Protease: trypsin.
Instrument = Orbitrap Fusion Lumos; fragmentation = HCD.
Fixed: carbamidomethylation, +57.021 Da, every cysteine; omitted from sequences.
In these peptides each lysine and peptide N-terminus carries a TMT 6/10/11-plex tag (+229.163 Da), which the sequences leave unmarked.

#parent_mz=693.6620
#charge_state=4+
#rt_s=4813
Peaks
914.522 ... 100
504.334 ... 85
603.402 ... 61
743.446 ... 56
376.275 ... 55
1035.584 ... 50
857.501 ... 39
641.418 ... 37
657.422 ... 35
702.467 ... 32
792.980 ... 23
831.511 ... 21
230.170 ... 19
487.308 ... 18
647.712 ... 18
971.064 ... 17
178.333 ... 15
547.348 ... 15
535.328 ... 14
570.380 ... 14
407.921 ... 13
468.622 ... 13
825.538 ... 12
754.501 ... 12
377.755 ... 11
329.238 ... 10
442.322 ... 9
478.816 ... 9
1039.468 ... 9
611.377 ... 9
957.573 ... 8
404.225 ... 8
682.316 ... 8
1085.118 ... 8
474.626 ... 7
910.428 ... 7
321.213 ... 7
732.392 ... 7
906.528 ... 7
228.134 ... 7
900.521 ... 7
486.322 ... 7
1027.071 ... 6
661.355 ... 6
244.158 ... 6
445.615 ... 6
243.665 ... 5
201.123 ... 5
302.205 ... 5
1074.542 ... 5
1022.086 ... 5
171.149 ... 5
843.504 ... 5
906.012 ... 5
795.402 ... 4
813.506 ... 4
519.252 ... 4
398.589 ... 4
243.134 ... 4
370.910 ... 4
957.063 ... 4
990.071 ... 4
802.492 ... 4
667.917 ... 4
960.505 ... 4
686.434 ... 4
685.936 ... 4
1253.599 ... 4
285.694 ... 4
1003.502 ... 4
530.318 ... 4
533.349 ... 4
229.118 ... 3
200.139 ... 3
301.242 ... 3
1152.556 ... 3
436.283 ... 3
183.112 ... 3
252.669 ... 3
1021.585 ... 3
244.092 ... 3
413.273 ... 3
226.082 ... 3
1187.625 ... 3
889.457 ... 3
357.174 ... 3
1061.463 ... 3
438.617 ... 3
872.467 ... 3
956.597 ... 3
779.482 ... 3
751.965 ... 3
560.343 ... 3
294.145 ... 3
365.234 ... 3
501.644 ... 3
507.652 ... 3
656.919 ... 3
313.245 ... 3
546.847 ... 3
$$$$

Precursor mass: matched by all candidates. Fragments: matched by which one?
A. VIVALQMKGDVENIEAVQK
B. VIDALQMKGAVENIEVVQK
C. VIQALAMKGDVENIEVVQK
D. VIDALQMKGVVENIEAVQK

C; VIQALAMKGDVENIEVVQK. Matches (b and y ions) = 8 for A, 16 for B, 22 for C and 8 for D.

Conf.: 99%
Interpreted peaks: y1+ (376.28); y2+ (504.33); y2++ (252.67); y3+ (603.40); y3++ (302.21); y4+ (702.47); y5+ (831.51); b1+ (329.24); b2+ (442.32); b3+ (570.38); b4+ (641.42); b5+ (754.50); b6+ (825.54); b8++ (657.42); b9++ (685.94); b10++ (743.45); b11++ (792.98); b12++ (857.50); b13++ (914.52); b14++ (971.06); b15++ (1035.58); b16++ (1085.12); y2-H2O+ (486.32); y2-NH3+ (487.31); y2-NH3++ (244.16); y5-H2O+ (813.51); b13-NH3++ (906.01); b15-NH3++ (1027.07); a1+ (301.24); internal NI-CO (200.14); internal VE-CO (201.12); internal EN-H2O (226.08); internal NI (228.13); internal VE (229.12); internal IE (243.13); internal EN (244.09); internal ENI (357.17); internal AMK (560.34); internal MKGD (661.36); intact tag (230.17); b9++ M+1 (686.43)